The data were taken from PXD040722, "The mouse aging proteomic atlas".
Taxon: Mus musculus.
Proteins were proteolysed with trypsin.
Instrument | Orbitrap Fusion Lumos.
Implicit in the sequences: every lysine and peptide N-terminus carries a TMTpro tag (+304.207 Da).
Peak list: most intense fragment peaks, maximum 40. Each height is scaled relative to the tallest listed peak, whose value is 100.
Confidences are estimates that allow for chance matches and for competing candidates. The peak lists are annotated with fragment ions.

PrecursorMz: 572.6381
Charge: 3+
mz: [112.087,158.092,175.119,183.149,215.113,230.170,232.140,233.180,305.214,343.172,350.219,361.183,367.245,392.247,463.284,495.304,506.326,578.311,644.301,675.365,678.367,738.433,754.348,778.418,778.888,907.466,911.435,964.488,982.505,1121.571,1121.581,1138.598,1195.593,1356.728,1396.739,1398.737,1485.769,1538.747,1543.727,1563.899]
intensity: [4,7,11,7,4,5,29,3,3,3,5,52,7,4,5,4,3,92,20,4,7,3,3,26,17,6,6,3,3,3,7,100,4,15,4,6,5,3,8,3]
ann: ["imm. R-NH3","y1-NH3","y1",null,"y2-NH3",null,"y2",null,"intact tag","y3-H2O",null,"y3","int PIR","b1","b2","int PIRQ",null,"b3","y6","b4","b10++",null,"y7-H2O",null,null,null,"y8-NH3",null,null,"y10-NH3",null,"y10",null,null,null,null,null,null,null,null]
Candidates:
#1 SADPIRQPADEGR | 99%
Mods: only the fixed ones | Formula: C65[13C]7H119N21[15N]2O25 | Precursor error: +0.1 ppm | Bonds covered: 8 of 12 | From protein: Thrombospondin type-1 domain-containing protein 7A (Thsd7a, Q69ZU6) | Protein positions: 1178-1190 | Taxon: Mus musculus | Order taken from the database: I5-Q7, P8-D10